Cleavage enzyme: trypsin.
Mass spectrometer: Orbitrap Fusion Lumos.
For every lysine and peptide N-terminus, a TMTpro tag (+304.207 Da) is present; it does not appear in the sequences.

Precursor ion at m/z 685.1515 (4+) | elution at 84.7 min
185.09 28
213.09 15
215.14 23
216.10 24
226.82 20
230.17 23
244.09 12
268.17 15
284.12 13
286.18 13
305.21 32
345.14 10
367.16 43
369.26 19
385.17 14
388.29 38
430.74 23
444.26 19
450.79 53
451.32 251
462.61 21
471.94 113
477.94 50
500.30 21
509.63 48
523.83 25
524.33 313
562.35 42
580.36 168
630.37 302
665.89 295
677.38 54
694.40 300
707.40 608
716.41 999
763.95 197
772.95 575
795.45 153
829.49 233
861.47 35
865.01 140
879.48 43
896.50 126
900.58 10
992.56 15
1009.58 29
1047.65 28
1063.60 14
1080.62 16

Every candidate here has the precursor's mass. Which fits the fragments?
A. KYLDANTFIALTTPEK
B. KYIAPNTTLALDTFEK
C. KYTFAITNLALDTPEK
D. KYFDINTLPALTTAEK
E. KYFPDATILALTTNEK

Answer: E

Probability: 99%
Ion assignments: y1 = 451.32; y2 = 580.36; y3 = 694.40; y4 = 795.45; y5 = 896.50; y6 = 1009.58; y7 = 1080.62; b1^2+ = 369.26; b2 = 900.58; b2^2+ = 450.79; b3 = 1047.65; b3^2+ = 524.33; b5^2+ = 630.37; b6^2+ = 665.89; b7^2+ = 716.41; b8^2+ = 772.95; b9^2+ = 829.49; b10^2+ = 865.01; y2-H2O = 562.35; y3-NH3 = 677.38; y5-NH3 = 879.48; y6-NH3 = 992.56; y7-NH3 = 1063.60; b7-H2O^2+ = 707.40; b8-H2O^2+ = 763.95; int(PD-CO) = 185.09; int(PD) = 213.09; int(TI) = 215.14; int(TN) = 216.10; int(NE) = 244.09; int(ATI-H2O) = 268.17; int(PDA) = 284.12; int(ATI) = 286.18; int(TNE) = 345.14; int(PDAT) = 385.17; cleaved tag = 305.21